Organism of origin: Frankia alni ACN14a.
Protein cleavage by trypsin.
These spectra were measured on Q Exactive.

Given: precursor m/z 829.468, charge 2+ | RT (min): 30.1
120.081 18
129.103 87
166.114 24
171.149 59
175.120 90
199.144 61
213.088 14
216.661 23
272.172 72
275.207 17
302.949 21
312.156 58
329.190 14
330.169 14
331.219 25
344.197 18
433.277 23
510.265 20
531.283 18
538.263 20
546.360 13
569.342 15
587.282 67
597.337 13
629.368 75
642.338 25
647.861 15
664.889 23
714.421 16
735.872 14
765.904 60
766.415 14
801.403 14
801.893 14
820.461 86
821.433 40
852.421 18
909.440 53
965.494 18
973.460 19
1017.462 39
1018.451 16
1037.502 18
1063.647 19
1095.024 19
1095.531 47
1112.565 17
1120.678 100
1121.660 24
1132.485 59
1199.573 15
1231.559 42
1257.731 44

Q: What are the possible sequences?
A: ETVAHGGTVLFIGTKK 0.99

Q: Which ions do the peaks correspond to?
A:
imm F 120.081
y1-H2O 129.103
b2-H2O 213.088
y2 275.207
b3-H2O 312.156
b3 330.169
y4 433.277
a5 510.265
b5 538.263
y5 546.360
y12^2+ 629.368
y13^2+ 664.889
y14^2+ 714.421
parent-H2O^2+ 820.461
b9 852.421
b10 965.494
y10 1063.647
b11 1112.565
y11 1120.678
y12 1257.731
Apparently also in the isolation window: RVVVDKENTTIVDGGGEADAVADR, 3+, precursor 829.42. Ions: y1 175.120, b5 569.342, y11 1017.462, y12 1132.485, y13 1231.559